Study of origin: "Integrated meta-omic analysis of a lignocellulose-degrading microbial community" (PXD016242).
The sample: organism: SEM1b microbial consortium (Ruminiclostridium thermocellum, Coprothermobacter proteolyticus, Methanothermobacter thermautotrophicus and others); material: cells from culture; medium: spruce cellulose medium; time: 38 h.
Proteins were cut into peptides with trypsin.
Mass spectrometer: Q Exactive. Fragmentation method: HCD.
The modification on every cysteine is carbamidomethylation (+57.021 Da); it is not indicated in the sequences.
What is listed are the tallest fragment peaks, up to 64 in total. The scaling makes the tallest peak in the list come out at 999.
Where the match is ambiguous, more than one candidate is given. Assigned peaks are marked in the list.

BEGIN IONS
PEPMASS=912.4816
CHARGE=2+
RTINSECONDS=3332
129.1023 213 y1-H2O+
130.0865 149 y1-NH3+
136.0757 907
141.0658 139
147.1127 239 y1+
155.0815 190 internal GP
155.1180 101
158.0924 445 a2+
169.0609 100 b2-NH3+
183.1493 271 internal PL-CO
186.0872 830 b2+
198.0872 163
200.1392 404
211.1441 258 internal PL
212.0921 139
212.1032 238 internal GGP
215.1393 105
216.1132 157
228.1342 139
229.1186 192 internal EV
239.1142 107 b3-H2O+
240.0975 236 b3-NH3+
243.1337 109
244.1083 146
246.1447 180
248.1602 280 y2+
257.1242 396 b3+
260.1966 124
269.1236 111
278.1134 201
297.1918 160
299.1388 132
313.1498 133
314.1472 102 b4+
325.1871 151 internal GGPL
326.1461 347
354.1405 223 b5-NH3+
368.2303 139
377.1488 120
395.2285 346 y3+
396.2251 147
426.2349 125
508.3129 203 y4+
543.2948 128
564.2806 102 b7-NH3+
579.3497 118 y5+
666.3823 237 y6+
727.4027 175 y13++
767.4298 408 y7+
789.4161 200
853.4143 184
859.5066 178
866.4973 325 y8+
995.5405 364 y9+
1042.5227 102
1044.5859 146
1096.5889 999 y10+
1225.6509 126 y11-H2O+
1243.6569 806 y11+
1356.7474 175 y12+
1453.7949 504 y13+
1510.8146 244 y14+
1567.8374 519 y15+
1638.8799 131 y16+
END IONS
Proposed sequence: NAAGGPLFTEVTSALFTK (prob. 0.99)
Modifications: none
Precursor error: +1.2 ppm
Bond coverage: 16 of 17
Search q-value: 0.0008
Protein: Pyruvate flavodoxin/ferredoxin oxidoreductase domain protein (Cthe_2392, A3DI15)
Protein positions: 326-343
Precursor neutral mass: 1822.949 Da
Cleavage: one end was not made by the enzyme